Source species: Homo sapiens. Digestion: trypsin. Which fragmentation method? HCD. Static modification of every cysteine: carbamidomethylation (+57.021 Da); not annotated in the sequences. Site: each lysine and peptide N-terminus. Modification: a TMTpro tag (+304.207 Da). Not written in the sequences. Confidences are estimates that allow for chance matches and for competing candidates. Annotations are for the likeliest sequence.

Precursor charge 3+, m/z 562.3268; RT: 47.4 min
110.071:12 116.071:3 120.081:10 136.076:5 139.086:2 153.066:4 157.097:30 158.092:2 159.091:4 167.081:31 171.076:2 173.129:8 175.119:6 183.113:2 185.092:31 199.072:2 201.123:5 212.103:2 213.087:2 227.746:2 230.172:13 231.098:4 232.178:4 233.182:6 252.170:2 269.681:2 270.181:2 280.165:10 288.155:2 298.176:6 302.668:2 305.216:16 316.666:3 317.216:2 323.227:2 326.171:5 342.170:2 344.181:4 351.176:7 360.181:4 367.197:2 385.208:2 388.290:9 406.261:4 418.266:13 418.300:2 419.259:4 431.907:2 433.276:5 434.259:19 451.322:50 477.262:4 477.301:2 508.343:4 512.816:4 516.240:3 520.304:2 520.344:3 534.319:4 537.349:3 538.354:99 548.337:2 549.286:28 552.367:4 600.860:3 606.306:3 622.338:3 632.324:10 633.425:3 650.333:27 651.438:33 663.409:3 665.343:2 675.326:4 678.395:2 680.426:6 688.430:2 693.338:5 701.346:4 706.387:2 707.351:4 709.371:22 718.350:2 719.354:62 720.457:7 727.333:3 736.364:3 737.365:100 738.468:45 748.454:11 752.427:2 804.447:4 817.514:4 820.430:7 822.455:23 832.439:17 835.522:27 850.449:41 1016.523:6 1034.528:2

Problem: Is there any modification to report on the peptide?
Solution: Nope.

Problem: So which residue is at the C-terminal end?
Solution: Lysine, symbol K.

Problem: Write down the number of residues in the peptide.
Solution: Number of residues: 10.

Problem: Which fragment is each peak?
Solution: int PS-CO at 157.097, int PS-H2O at 167.081, int SL-CO at 173.129, int SL-H2O at 183.113, int PS at 185.092, int SL at 201.123, y2 2+ at 269.681, int SLP-H2O at 280.165, int SLS at 288.155, int SLP at 298.176, whole tag at 305.216, y3-H2O 2+ at 317.216, int SLPS at 385.208, a1 at 406.261, y5 2+ at 418.266, b1 at 434.259, y1 at 451.322, y2-H2O at 520.344, y2 at 538.354, b2 at 549.286, a3 at 622.338, b3-H2O at 632.324, y3-H2O at 633.425, b3 at 650.333, y3 at 651.438, a4 at 709.371, b4-H2O at 719.354, y4-H2O at 720.457, b4 at 737.365, y4 at 738.468, y5-H2O at 817.514, a5 at 822.455, b5-H2O at 832.439, y5 at 835.522, b5 at 850.449, b7-H2O at 1016.523, b7 at 1034.528

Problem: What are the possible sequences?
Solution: EDTSLPSLSK
Certainty: 0.99

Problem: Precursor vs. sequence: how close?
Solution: Since the calculated m/z is 562.3253, the error works out to +2.7 ppm.

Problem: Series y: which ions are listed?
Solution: y1, y2, y3, y4 and y5.